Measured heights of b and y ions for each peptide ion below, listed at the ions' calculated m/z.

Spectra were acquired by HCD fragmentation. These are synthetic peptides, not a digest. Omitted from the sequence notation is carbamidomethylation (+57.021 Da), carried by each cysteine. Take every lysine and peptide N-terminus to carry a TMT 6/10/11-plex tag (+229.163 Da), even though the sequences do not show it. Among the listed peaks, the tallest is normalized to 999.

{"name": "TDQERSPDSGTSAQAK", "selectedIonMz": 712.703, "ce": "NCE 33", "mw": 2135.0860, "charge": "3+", "mz": [288.189,331.218,376.276,430.227,446.245,447.313,473.743,574.303,575.371,579.783,595.814,623.299,646.409,651.810,703.346,717.381,733.441,745.850,781.368,845.398,845.932,859.447,880.916,891.510,903.445,978.542,1158.559], "intensity": [20,30,130,130,310,190,110,30,150,999,40,40,100,30,150,130,100,90,70,110,320,10,80,30,20,260,20], "label": ["y3++","b1","y1","b5++","b2","y2","b6++","b3","y3","b8++","y10++","b9++","y4","b10++","b4","y12++","y5","b12++","b13++","b14++","y14++","b5","b15++","y7","y15++","y8","b8"]}

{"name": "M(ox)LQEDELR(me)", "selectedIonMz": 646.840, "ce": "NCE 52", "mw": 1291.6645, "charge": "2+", "mz": [189.135,302.219,377.206,431.261,490.290,546.288,675.331,803.389,916.473], "intensity": [999,619,90,350,30,80,30,30,30], "label": ["y1","y2","b1","y3","b2","y4","y5","y6","y7"]}

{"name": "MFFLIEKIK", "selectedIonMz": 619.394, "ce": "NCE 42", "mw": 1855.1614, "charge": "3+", "mz": [361.211,376.276,423.812,488.334,489.360,508.279,544.876,601.418,655.348,674.952,684.412,740.954,748.486,768.432,846.618,881.516,975.660,1010.558,1088.744,1201.828,1348.897], "intensity": [739,999,120,80,400,529,100,100,729,80,70,40,130,589,120,280,170,220,120,90,50], "label": ["b1","y1","y3++","y4++","y2","b2","y5++","y6++","b3","y7++","b7++","b8++","y8++","b4","y3","b5","y4","b6","y5","y6","y7"]}

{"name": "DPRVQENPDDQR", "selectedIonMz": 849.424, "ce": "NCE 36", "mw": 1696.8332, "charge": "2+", "mz": [175.119,303.178,345.197,418.204,630.284,677.329,698.339,744.327,954.521,1100.497,1280.643,1353.651,1395.670], "intensity": [40,370,70,60,20,999,20,30,10,20,10,10,40], "label": ["y1","y2","b1","y3","y5","y11++","b10++","y6","b6","y9","b9","y11","b10"]}

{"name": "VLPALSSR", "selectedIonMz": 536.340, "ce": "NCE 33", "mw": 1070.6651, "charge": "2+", "mz": [175.119,262.151,315.682,329.239,349.183,442.323,462.267,533.304,539.375,610.413,630.357,723.497,743.441,810.529,897.561], "intensity": [539,70,30,999,60,749,30,40,20,370,509,190,320,100,60], "label": ["y1","y2","y6++","b1","y3","b2","y4","y5","b3","b4","y6","b5","y7","b6","b7"]}

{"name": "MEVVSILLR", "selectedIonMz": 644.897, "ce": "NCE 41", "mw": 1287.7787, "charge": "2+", "mz": [175.119,288.203,361.211,401.287,490.253,514.371,589.322,601.403,688.390,700.472,775.422,799.540,888.506,928.583,1001.590], "intensity": [999,90,220,70,509,60,519,110,470,120,839,230,240,210,130], "label": ["y1","y2","b1","y3","b2","y4","b3","y5","b4","y6","b5","y7","b6","y8","b7"]}

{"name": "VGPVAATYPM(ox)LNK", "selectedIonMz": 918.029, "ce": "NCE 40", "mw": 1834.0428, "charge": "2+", "mz": [329.239,376.276,386.260,483.313,490.319,582.381,603.403,653.418,724.456,825.503,847.491,988.567,1085.619], "intensity": [999,550,707,112,460,640,314,719,550,460,67,213,11], "label": ["b1","y1","b2","b3","y2","b4","y3","b5","b6","b7","y5","b8","b9"]}

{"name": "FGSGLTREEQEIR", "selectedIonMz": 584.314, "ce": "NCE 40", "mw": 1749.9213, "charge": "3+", "mz": [175.119,288.203,377.239,417.246,434.260,474.777,521.292,539.298,545.304,603.819,659.341,667.849,674.347,691.398,732.370,788.912,792.445,803.389,1060.538], "intensity": [999,849,70,40,80,30,90,30,160,80,30,80,130,180,70,80,60,140,60], "label": ["y1","y2","b1","y3","b2","b7++","b3","b8++","y4","b9++","y11++","b10++","y5","b5","b11++","b12++","b6","y6","y8"]}

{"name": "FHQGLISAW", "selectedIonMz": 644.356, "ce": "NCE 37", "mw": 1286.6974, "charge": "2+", "mz": [205.097,276.134,350.192,377.239,406.734,463.276,506.793,514.298,542.311,642.356,699.378,812.462,925.546,1012.578], "intensity": [170,60,999,70,290,30,40,230,10,100,260,250,70,20], "label": ["y1","y2","b4++","b1","b5++","b6++","b7++","b2","b8++","b3","b4","b5","b6","b7"]}

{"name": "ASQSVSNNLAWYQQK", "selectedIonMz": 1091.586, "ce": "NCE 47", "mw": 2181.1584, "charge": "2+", "mz": [301.207,376.276,388.239,504.334,516.298,603.330,632.393,702.398,789.430,790.425,795.456,903.473,981.536,1017.516,1130.600,1201.637], "intensity": [999,519,779,260,839,789,120,300,150,40,80,160,20,210,50,10], "label": ["b1","y1","b2","y2","b3","b4","y3","b5","b6","y11++","y4","b7","y5","b8","b9","b10"]}

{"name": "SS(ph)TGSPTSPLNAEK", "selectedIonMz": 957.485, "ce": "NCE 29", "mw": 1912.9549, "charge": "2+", "mz": [317.202,376.276,484.201,505.318,576.355,690.398,729.302,900.535,987.567,1185.668,1272.700,1329.721,1430.769], "intensity": [170,999,110,190,220,150,100,529,250,619,100,160,140], "label": ["b1","y1","b2","y2","y3","y4","b5","y6","y7","y9","y10","y11","y12"]}

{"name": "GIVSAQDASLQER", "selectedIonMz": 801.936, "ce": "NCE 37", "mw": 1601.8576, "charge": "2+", "mz": [175.119,287.192,304.162,400.276,432.220,499.344,545.304,586.376,632.336,657.413,703.373,785.472,818.400,900.499,946.459,971.536,1017.496,1058.568,1104.528,1171.652,1203.596,1299.711,1316.680,1428.753], "intensity": [490,480,60,629,60,440,60,310,70,210,999,140,90,470,70,140,120,180,310,50,250,40,60,90], "label": ["y1","b1","y2","b2","y3","b3","y4","b4","y5","b5","y6","b6","y7","b7","y8","b8","y9","b9","y10","b10","y11","b11","y12","b12"]}

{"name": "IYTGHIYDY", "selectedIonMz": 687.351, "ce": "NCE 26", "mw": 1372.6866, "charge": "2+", "mz": [182.081,297.108,343.254,401.226,457.768,460.171,506.318,539.300,573.255,596.814,607.365,664.387,710.314,801.446,914.530], "intensity": [30,50,110,959,609,90,20,300,20,999,30,200,20,430,250], "label": ["y1","y2","b1","b5++","b6++","y3","b2","b7++","y4","b8++","b3","b4","y5","b5","b6"]}

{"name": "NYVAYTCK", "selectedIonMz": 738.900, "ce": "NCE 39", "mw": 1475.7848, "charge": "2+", "mz": [344.213,376.276,507.276,536.306,606.345,637.354,677.382,800.417,840.445,871.455,941.493,970.523,1101.524,1133.586], "intensity": [999,350,819,320,529,350,450,260,170,350,70,150,20,80], "label": ["b1","y1","b2","y2","b3","y3","b4","y4","b5","y5","b6","y6","b7","y7"]}